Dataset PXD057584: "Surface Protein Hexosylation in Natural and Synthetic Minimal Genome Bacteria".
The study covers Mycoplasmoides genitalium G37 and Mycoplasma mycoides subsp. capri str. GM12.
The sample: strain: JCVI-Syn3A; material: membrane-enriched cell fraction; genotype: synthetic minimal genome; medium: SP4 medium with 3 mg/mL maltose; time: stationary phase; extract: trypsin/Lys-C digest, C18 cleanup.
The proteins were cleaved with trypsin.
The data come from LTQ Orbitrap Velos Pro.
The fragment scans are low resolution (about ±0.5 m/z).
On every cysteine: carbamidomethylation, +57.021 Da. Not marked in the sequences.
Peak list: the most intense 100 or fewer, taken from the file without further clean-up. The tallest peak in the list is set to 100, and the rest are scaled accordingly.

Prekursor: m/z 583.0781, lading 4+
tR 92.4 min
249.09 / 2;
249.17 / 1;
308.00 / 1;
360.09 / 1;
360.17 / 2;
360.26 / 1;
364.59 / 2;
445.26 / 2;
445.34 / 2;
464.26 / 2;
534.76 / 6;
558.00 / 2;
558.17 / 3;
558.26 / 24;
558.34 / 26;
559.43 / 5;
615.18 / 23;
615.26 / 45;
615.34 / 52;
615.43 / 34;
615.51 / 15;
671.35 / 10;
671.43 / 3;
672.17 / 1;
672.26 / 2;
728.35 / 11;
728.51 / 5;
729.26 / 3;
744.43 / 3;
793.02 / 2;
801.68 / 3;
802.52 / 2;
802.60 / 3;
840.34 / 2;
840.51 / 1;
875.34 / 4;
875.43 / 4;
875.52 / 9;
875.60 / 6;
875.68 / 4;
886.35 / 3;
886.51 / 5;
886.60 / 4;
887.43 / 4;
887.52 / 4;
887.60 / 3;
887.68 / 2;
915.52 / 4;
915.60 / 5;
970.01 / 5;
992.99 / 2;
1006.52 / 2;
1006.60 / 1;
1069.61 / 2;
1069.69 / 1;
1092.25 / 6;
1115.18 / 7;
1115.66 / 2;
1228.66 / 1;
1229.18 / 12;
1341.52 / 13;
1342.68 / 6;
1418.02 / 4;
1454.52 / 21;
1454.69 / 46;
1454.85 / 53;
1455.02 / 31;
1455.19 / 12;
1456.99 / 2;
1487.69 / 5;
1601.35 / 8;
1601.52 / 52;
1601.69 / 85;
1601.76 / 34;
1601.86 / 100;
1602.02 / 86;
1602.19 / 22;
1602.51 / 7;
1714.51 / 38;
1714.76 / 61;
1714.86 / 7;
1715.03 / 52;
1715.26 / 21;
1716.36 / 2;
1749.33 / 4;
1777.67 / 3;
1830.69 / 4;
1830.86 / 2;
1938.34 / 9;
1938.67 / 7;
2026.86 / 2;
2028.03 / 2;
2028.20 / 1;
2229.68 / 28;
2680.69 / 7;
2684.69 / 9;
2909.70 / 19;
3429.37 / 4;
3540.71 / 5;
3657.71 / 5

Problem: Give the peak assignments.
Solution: 360.17 y(4), 534.76 b(15)^3+, 558.34 y(6), 559.43 y(6) 13C, 615.34 y(7), 671.35 b(13)^2+, 728.35 y(8), 801.68 b(15)^2+, 840.34 b(8), 875.52 y(9), 886.51 b(17)^2+, 915.60 y(18)^2+, 1092.25 b(22)^2+, 1341.52 b(13), 1342.68 b(13) 13C, 1454.85 b(14), 1601.86 b(15), 1714.76 b(16)

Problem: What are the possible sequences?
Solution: SGIKNPDKPIGSFLFLGPTGVGK
ID confidence: 0.99

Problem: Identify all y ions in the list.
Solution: y4, y6, y7, y8, y9 and y18.

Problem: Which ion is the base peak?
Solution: That peak, m/z 1601.86, is b(15): the first 15 residues (SGIKNPDKPIGSFLF), charge 1+.

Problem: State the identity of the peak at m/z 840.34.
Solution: It is b(8) at m/z 840.34: the first 8 residues (SGIKNPDK), charge 1+.